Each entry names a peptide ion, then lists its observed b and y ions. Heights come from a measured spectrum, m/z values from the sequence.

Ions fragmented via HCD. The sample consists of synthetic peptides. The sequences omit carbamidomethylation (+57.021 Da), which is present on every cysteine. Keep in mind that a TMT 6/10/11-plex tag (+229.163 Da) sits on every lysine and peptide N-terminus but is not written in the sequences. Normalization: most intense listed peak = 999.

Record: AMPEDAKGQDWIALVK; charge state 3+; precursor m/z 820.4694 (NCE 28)
301.207, 140 b1;
376.276, 370 y1;
432.248, 210 b2;
475.344, 100 y2;
588.428, 120 y3;
601.336, 110 b7++;
629.847, 50 b8++;
658.343, 40 b4;
659.465, 210 y4;
693.876, 90 b9++;
751.390, 999 b10++;
772.549, 50 y5;
773.370, 270 b5;
808.500, 40 y10++;
844.019, 500 y11++;
900.971, 180 b12++;
936.490, 130 b13++;
958.629, 280 y6;
993.032, 120 b14++;
1014.580, 300 y14++;
1042.566, 110 b15++;
1080.100, 70 y15++;
1258.687, 40 b8

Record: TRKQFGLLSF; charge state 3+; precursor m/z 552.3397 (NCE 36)
166.086, 490 y1;
253.118, 350 y2;
331.218, 10 b1;
422.792, 30 b3++;
486.821, 30 b4++;
487.319, 60 b2;
560.356, 30 b5++;
588.866, 519 b6++;
645.408, 999 b7++;
662.901, 20 y9++;
701.950, 430 b8++;
745.466, 170 b9++;
1176.725, 20 b6;
1289.809, 20 b7

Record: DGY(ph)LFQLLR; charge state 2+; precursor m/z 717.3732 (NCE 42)
175.119, 999 y1;
288.203, 160 y2;
345.197, 410 b1;
401.287, 130 y3;
402.219, 150 b2;
529.346, 80 y4;
645.248, 350 b3;
676.414, 60 y5;
758.332, 390 b4;
789.498, 30 y6;
905.401, 170 b5;
1032.528, 10 y7;
1033.459, 130 b6;
1089.549, 110 y8;
1146.543, 20 b7;
1259.627, 40 b8

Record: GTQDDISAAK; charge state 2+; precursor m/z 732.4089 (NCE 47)
287.192, 310 b1;
376.276, 350 y1;
388.239, 210 b2;
447.313, 250 y2;
516.298, 110 b3;
518.350, 140 y3;
605.382, 220 y4;
631.325, 400 b4;
718.466, 110 y5;
746.352, 999 b5;
833.493, 30 y6;
859.436, 90 b6;
946.468, 140 b7;
1017.505, 50 b8;
1088.542, 30 b9

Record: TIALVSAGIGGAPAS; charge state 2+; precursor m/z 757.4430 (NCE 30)
177.087, 30 y2;
274.140, 999 y3;
331.218, 20 b1;
345.177, 50 y4;
444.302, 40 b2;
515.339, 100 b3;
628.423, 190 b4;
727.492, 390 b5;
814.524, 120 b6;
885.561, 100 b7;
942.582, 300 b8;
1055.666, 140 b9;
1112.688, 50 b10;
1169.709, 100 b11;
1240.746, 210 b12

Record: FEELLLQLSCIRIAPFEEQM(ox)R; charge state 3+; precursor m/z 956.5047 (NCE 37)
175.119, 454 y1;
377.239, 318 b1;
450.213, 45 y3;
506.281, 363 b2;
579.255, 45 y4;
635.324, 636 b3;
748.408, 818 b4;
861.492, 999 b5;
866.487, 182 b12++;
923.029, 91 b13++;
958.547, 182 b14++;
974.576, 454 b6;
1080.608, 45 b16++;
1102.635, 272 b7;
1145.129, 136 b17++;
1209.651, 136 b18++;
1273.680, 45 b19++;
1302.751, 91 b9;
1347.198, 45 b20++

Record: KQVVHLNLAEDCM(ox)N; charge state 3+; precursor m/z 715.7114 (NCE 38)
133.061, 120 y1;
280.096, 170 y2;
294.218, 20 b1++;
358.247, 70 b2++;
407.781, 190 b3++;
440.127, 50 y3;
457.315, 400 b4++;
525.845, 999 b5++;
582.387, 350 b6++;
587.428, 80 b1;
639.408, 899 b7++;
695.950, 270 b8++;
731.469, 160 b9++;
795.990, 60 b10++;
814.555, 120 b3;
853.504, 170 b11++;
913.624, 150 b4;
933.519, 20 b12++;
1050.682, 40 b5;
1277.809, 10 b7

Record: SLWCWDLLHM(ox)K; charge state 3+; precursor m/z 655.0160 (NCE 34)
317.202, 119 b1;
330.689, 999 y3++;
376.276, 619 y1;
387.231, 202 y4++;
430.286, 214 b2;
443.773, 214 y5++;
501.286, 48 y6++;
523.311, 606 y2;
594.326, 24 y7++;
616.366, 464 b3;
660.370, 595 y3;
720.868, 250 b9++;
767.381, 24 y9++;
773.454, 131 y4;
776.396, 547 b4;
794.386, 48 b10++;
886.538, 12 y5;
962.476, 48 b5;
1001.565, 24 y6;
1077.503, 797 b6;
1190.587, 369 b7;
1303.671, 250 b8

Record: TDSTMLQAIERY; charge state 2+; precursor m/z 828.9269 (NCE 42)
182.081, 40 y1;
331.218, 90 b1;
338.182, 230 y2;
446.245, 380 b2;
467.225, 60 y3;
533.277, 130 b3;
580.309, 40 y4;
634.325, 579 b4;
651.346, 100 y5;
738.390, 60 b11++;
765.365, 999 b5;
779.405, 60 y6;
878.449, 450 b6;
892.489, 80 y7;
1006.508, 330 b7;
1023.529, 80 y8;
1077.545, 180 b8;
1124.577, 60 y9;
1211.609, 380 y10;
1319.671, 60 b10;
1326.636, 90 y11

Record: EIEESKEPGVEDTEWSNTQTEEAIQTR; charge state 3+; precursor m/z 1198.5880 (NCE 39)
175.119, 410 y1;
276.167, 140 y2;
359.213, 999 b1;
404.225, 160 y3;
472.297, 390 b2;
517.309, 170 y4;
587.840, 230 b6++;
588.346, 669 y5;
601.339, 450 b3;
652.361, 539 b7++;
700.887, 130 b8++;
717.389, 410 y6;
729.398, 380 b9++;
730.382, 430 b4;
778.932, 170 b10++;
817.414, 230 b5;
843.454, 250 b11++;
846.432, 210 y7;
900.967, 579 b12++;
947.479, 370 y8;
951.491, 170 b13++;
1016.012, 360 b14++;
1075.538, 230 y9;
1109.052, 50 b15++;
1152.568, 70 b16++;
1174.672, 150 b6;
1176.585, 270 y10;
1290.628, 230 y11;
1303.715, 340 b7;
1377.661, 440 y12;
1563.740, 220 y13;
1692.782, 100 y14;
1793.830, 120 y15

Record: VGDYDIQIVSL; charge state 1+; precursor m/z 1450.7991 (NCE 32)
329.239, 130 b1;
386.260, 50 b2;
501.287, 470 b3;
664.350, 80 b4;
779.377, 999 b5;
892.461, 360 b6;
1020.520, 899 b7;
1133.604, 470 b8;
1232.672, 280 b9;
1319.704, 80 b10